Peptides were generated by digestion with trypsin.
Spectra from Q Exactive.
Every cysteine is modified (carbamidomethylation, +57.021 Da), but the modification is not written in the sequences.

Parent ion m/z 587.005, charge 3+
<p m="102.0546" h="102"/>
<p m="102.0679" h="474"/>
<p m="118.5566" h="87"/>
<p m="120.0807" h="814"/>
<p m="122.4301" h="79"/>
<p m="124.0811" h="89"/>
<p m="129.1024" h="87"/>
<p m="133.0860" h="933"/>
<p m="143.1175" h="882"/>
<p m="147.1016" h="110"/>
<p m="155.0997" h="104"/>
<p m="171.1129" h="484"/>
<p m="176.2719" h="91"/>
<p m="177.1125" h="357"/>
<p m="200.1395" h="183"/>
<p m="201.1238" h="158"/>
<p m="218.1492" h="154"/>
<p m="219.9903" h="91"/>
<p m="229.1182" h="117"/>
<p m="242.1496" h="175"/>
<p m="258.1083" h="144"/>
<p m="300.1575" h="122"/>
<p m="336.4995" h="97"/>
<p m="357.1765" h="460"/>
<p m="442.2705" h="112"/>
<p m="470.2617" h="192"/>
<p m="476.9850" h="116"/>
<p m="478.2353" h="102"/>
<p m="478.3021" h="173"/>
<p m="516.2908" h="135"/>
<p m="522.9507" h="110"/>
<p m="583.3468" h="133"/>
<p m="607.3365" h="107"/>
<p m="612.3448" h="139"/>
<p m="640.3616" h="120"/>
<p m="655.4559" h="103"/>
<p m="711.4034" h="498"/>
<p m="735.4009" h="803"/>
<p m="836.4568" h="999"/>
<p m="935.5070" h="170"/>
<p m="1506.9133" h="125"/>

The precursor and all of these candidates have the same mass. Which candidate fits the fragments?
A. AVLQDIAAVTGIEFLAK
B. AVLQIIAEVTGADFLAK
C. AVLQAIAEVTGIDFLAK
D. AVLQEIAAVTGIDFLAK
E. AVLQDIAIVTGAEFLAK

AVLQDIAIVTGAEFLAK, choice E. Looking at matched b and y ions, we get 6 for A, 3 for B, 3 for C, 3 for D and 9 for E.

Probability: 0.99
Matched peaks: 102.0546 Imm-E; 120.0807 Imm-F; 129.1024 y1-H2O; 143.1175 a2; 171.1129 b2; 200.1395 y2-H2O; 201.1238 y2-NH3; 218.1492 y2; 229.1182 internal DI; 242.1496 internal LQ; 258.1083 internal GAE; 357.1765 internal LQD; 470.2617 internal LQDI; 478.3021 y4; 516.2908 y10-NH3++; 607.3365 y5; 640.3616 b6; 711.4034 b7; 735.4009 y7; 836.4568 y8; 935.5070 y9